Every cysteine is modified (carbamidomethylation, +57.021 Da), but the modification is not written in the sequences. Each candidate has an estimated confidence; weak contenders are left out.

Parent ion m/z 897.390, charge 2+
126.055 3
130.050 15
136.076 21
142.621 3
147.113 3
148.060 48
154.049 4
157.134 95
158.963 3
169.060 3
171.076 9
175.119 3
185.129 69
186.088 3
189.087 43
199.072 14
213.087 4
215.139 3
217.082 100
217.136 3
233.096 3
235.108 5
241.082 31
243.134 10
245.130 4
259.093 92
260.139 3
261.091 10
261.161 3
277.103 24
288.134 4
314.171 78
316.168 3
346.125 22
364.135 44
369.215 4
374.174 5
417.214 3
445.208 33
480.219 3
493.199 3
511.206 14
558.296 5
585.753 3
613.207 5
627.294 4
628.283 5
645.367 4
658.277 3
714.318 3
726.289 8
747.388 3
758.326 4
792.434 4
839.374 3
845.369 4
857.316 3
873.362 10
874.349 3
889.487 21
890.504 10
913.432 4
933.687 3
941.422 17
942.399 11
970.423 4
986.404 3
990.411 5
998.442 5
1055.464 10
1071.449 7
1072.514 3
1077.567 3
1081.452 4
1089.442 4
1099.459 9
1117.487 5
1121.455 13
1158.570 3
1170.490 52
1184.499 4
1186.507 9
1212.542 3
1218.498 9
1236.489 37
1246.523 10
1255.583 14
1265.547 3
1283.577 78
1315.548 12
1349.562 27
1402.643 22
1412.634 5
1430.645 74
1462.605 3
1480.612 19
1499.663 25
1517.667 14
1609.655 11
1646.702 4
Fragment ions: 148.060 y1, 277.103 y2, 364.135 y3, 511.206 y4, 990.411 y9, 1121.455 y10, 1236.489 y11, 1349.562 y12, 1480.612 y13, 1609.655 y14, 185.129 b2, 314.171 b3, 445.208 b4, 558.296 b5, 941.422 b8, 998.442 b9, 1055.464 b10, 1170.490 b11, 585.753 b11++, 1283.577 b12, 1430.645 b13, 1517.667 b14, 130.050 y1-H2O, 259.093 y2-H2O, 346.125 y3-H2O, 1462.605 y13-H2O, 1412.634 b13-H2O, 1499.663 b14-H2O, 157.134 a2, 417.214 a4, 913.432 a8, 1255.583 a12, 1402.643 a13, 189.087 SE-CO internal, 199.072 SE-H2O internal, 215.139 LE-CO internal, 217.082 SE internal, 217.136 MI-CO internal, 233.096 EM-CO internal, 235.108 FS internal, 243.134 LE internal, 245.130 MI internal, 261.091 EM internal, 261.161 LF internal, 374.174 LEM internal
Shortlist:
1. ALEMIDMHGGDLFSEE (confidence 0.99)
Elemental formula: C76H116N18O28S2 | Calculated monoisotopic mass: 1792.7648 Da | Bonds covered: 14 of 15 | Protein match: Cell shape-determining protein MreB (mreB, P0A9X4) | Residues: 332-347 | Observed mass: 1792.765 Da | Residues whose order the peaks leave open: A1-L2

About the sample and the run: This one is from Escherichia coli. Benchmark for protein-based stable isotope probing (Protein-SIP) algorithms. Escherichia coli was grown to near-complete labeling on M9 glucose in which 1% or 10% of the glucose was single-carbon (13C2) or fully labeled (13C1-6) 13C glucose, in triplicate cultures. Labeled cells were then mixed with unlabeled cells at fixed ratios (50% to 99% unlabeled) to test quantification of partial labeling. Conditions of this sample: strain: K-12; material: cell pellet; medium: M9 minimal medium with glucose. Digestion enzyme: trypsin. Spectra were recorded on Q Exactive Plus using HCD fragmentation.